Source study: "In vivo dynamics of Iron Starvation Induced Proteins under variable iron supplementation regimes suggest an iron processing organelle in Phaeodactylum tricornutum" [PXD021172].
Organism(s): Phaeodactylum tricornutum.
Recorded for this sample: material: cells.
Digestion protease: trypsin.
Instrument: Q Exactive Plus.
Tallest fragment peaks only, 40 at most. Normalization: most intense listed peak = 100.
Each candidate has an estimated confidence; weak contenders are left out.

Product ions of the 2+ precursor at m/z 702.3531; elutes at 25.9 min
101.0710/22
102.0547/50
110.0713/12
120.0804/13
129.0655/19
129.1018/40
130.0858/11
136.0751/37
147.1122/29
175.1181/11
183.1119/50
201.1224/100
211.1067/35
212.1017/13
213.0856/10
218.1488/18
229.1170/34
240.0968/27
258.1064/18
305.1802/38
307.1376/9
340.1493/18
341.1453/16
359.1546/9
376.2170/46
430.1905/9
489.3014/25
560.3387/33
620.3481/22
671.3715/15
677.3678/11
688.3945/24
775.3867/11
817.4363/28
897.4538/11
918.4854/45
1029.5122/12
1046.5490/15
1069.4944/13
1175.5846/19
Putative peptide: EVEQTEQALASAK
Confidence in the match: 0.99
Lower-ranked matches: -
Mods: none; Chemical formula: C58H98N16O24; Monoisotopic mass: 1402.6940 Da; Matched intensity: 75%; Bond coverage: 11 of 12; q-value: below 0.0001; Protein: UBX domain-containing protein (PHATRDRAFT_44360, B7FTU9); Protein positions: 312-324; Protein's organism: Phaeodactylum tricornutum; Measured neutral mass: 1402.692 Da; Residues whose order the peaks leave open: E1-V2
Peaks accounted for: 201.1224 -> a2, 102.0547 -> a1, 376.2170 -> y4, 918.4854 -> y9, 129.1018 -> y1-H2O, 305.1802 -> y3, 211.1067 -> b2-H2O, 229.1170 -> b2, 560.3387 -> y6, 147.1122 -> y1, 817.4363 -> y8, 240.0968 -> int(EQ-H2O), 489.3014 -> y5, 688.3945 -> y7, 101.0710 -> Q immonium, 1175.5846 -> y11, 258.1064 -> int(EQ), 218.1488 -> y2, 340.1493 -> b3-H2O, 341.1453 -> int(EQT-H2O), 1046.5490 -> y10, 671.3715 -> y7-NH3, 1029.5122 -> y10-NH3, 130.0858 -> y1-NH3, 359.1546 -> int(EQT), 430.1905 -> int(TEQA)